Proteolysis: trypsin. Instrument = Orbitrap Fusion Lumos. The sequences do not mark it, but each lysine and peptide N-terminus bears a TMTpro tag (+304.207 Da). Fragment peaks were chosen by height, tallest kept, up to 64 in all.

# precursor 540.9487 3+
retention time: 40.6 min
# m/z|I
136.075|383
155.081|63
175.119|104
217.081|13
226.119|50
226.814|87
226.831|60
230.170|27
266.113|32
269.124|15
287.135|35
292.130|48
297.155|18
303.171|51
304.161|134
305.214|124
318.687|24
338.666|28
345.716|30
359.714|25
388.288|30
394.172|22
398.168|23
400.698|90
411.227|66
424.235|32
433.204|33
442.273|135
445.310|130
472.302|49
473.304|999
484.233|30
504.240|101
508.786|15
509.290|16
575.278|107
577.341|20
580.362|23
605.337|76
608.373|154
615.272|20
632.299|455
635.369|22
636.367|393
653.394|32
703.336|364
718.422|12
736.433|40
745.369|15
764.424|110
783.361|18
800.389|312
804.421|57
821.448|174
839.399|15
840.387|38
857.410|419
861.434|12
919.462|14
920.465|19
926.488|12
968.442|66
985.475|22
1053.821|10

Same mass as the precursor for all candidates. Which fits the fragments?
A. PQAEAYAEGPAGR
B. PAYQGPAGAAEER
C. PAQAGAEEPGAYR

Chosen: B (PAYQGPAGAAEER). Totals of matched b and y ions: 1 for A, 15 for B and 2 for C.

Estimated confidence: 0.99
Fragment assignments: 136.08 [imm Y], 155.08 [internal GP], 175.12 [y1], 226.12 [internal GPA], 287.14 [y2-NH3], 292.13 [internal YQ], 297.16 [internal PAGA], 304.16 [y2], 305.21 [cleaved tag], 400.70 [y8 2+], 433.20 [y3], 445.31 [a2], 473.30 [b2], 484.23 [y10-H2O 2+], 504.24 [y4], 575.28 [y5], 608.37 [a3], 615.27 [y6-NH3], 632.30 [y6], 636.37 [b3], 703.34 [y7], 736.43 [a4], 764.42 [b4], 783.36 [y8-NH3], 800.39 [y8], 804.42 [b5-NH3], 821.45 [b5], 839.40 [y9-H2O], 840.39 [y9-NH3], 857.41 [y9], 968.44 [y10-NH3], 985.48 [y10]